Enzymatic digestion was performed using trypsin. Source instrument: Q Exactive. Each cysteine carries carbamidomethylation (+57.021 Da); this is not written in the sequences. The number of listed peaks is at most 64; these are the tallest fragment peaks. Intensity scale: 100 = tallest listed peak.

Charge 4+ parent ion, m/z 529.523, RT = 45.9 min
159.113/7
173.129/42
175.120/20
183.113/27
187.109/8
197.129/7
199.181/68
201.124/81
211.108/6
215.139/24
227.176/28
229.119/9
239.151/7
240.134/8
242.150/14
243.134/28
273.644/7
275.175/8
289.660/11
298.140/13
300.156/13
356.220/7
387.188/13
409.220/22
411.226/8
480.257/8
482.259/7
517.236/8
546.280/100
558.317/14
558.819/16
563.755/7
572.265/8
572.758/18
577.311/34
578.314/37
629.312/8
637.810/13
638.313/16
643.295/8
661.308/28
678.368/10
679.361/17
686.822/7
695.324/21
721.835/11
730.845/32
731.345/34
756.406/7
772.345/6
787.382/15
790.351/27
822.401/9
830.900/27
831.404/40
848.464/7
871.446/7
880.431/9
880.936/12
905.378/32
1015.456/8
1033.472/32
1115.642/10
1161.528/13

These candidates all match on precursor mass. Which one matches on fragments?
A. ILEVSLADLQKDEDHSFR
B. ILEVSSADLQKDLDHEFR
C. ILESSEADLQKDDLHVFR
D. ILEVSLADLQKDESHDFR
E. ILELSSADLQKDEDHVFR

Answer A: ILEVSLADLQKDEDHSFR. The matched b and y ions number 18 for A, 6 for B, 5 for C, 15 for D and 5 for E.

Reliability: very high
Peak identities:
ion	m/z
y1	175.120
y3	409.220
y4	546.280
y4++	273.644
y5	661.308
y6	790.351
y7	905.378
y8	1033.472
y8++	517.236
y9	1161.528
y10++	637.810
y11++	695.324
y12++	730.845
y13++	787.382
y14++	830.900
y15++	880.431
b2	227.176
b3	356.220
y5-H2O	643.295
y6-H2O	772.345
y8-H2O	1015.456
y9-H2O++	572.265
y9-NH3++	572.758
y12-H2O++	721.835
a2	199.181
internal VS-CO	159.113
internal SL-CO	173.129
internal SL-H2O	183.113
internal VS	187.109
internal SL	201.124
internal EV-H2O	211.108
internal LE-CO	215.139
internal EV	229.119
internal LQ	242.150
internal LE	243.134
internal LAD	300.156
internal SLAD	387.188
y10++ 13C	638.313
y12++ 13C	731.345
y14++ 13C	831.404
y15++ 13C	880.936